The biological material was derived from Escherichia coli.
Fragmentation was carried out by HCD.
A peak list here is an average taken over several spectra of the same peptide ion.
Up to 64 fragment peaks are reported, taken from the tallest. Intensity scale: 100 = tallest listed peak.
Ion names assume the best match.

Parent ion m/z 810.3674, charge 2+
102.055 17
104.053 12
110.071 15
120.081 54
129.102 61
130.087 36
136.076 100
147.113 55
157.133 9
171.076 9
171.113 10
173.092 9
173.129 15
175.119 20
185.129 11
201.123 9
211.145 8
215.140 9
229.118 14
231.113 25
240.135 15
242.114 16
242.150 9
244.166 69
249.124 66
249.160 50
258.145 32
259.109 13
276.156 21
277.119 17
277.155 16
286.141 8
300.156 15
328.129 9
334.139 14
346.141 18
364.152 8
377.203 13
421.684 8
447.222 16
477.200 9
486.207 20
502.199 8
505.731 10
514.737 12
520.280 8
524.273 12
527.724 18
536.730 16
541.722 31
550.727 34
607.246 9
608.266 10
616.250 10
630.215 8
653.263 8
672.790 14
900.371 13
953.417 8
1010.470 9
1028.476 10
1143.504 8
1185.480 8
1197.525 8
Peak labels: a1 (102.055), imm. M (104.053), imm. F (120.081), y1-H2O (129.102), y1-NH3 (130.087), y1 (147.113), a2 (249.124), y2-H2O (258.145), b2-H2O (259.109), y2 (276.156), b2 (277.119), b3-H2O (346.141), b3 (364.152), y8-H2O²⁺ (505.731), y8²⁺ (514.737), y4 (520.280), y8-H2O (1010.470), y8 (1028.476), y9 (1143.504)
Peptide call: EFSIDVLEEMLEK plus a potassium ion in place of a proton (+37.956 Da), site not determined
Confidence: 99%
Species: Escherichia coli